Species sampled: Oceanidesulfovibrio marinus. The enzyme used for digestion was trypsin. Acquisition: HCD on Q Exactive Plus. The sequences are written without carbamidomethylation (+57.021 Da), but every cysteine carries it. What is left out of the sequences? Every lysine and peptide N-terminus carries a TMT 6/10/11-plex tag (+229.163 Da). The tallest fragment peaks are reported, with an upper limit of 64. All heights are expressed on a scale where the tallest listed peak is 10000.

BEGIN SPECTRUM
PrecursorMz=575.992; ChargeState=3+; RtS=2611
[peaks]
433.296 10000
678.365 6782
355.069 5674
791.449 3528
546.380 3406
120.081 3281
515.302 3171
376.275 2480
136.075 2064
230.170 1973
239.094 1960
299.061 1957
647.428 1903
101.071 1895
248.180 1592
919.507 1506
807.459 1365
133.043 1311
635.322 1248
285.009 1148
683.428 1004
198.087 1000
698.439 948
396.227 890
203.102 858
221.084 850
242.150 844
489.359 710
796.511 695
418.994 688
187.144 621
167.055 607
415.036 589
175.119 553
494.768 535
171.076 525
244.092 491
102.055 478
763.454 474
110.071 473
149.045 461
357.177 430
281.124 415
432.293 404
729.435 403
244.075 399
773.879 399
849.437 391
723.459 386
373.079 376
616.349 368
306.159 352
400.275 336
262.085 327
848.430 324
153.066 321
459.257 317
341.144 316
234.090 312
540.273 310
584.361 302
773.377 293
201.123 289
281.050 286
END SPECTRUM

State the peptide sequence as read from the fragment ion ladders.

Precursor m/z 575.992 at 3+ works out to 1724.954 Da neutral mass.

y ladder as read from the C-terminus, with water plus a proton (19.018) as the base:
y1 376.275: +357.257 = K(+229.16)
y2 433.296: +57.021 = G
y3 546.380: +113.084 = L/I
y4 647.428: +101.048 = T
y5 807.459: +160.031 = C(+57.02)
From the last y ion to the intact peptide (MH+): 918.50 = an unresolved gap

b ladder, read from the N-terminal end, beginning with a proton (1.007):
b2 400.275: +399.268 = a gap that fits A + V, or G + L/I, after taking off the terminal +229.16 (order open)
b3 515.302: +115.027 = D
b4 678.365: +163.063 = Y
b5 791.449: +113.084 = L/I
b6 919.507: +128.058 = Q

The steps fix [gap 399.268]DYLQCTLGK, where a mass stands for residues that they leave open. Leu and Ile weigh the same, so both are written L.

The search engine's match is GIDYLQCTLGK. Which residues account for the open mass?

Gap 399.268 -> [+229.1629]-GI (399.268)
Its calculated mass is 1724.954 Da, and the precursor gives 1724.954.

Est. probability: 99%
Annotated peaks: {"imm(Q)": 101.071, "imm(C(cam))": 133.043, "imm(Y)": 136.075, "tag ion": 230.170, "CT-CO internal": 234.090, "LQ internal": 242.150, "CT-H2O internal": 244.075, "CT internal": 262.085, "y1": 376.275, "b2": 400.275, "y2": 433.296, "y6-H2O^2": 459.257, "b3": 515.302, "y3": 546.380, "y4": 647.428, "b4": 678.365, "a5": 763.454, "b5": 791.449, "y5": 807.459, "b6": 919.507}